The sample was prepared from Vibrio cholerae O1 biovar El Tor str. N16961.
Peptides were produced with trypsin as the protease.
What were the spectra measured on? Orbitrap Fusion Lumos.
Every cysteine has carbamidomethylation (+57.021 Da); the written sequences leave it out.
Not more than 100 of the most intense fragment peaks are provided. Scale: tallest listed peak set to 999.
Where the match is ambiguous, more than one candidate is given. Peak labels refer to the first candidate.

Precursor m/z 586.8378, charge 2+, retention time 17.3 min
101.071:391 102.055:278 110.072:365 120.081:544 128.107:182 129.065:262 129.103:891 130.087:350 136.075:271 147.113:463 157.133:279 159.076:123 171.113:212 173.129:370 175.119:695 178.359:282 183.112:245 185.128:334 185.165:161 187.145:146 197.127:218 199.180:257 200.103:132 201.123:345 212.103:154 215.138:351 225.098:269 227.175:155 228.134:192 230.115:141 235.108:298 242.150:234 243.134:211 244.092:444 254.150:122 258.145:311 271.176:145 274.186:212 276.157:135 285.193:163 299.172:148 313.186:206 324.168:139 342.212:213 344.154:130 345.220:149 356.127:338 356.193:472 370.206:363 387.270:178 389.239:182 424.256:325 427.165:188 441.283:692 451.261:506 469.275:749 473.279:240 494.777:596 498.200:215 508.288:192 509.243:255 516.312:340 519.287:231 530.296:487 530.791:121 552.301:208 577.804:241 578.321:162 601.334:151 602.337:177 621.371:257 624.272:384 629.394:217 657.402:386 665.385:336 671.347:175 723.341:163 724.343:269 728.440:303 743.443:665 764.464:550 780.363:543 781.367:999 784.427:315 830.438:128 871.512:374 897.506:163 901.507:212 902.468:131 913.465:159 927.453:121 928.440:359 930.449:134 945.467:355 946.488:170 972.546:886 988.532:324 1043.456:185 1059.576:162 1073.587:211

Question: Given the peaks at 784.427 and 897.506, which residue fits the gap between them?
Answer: It works out to 113.079, which fits leucine or isoleucine (L/I) (residue mass 113.084).

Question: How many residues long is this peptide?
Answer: 10 residues in total.

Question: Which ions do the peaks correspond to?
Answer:
- 102.055: imm E
- 110.072: imm H
- 129.103: y1-H2O
- 130.087: y1-NH3
- 136.075: imm Y
- 147.113: y1
- 157.133: a2
- 185.128: b2
- 254.150: b3-H2O
- 258.145: y2-H2O
- 276.157: y2
- 324.168: internal SHV
- 389.239: y3
- 451.261: y7++
- 494.777: y8++
- 508.288: b5
- 530.296: y9++
- 552.301: y4
- 578.321: precursor-NH3++
- 621.371: b6
- 665.385: y5
- 764.464: y6
- 784.427: b7
- 897.506: b8
- 901.507: y7
- 988.532: y8
- 1059.576: y9

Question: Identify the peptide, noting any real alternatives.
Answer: IASHVLYLEK
Match confidence: 99%

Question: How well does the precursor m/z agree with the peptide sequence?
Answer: The error is +0.8 ppm relative to the theoretical m/z of 586.8373.

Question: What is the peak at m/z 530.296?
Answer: You are looking at y9++ at m/z 530.296, which corresponds to the last 9 residues (ASHVLYLEK), charge 2+.

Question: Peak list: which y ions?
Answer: y1, y2, y3, y4, y5, y6, y7, y8 and y9.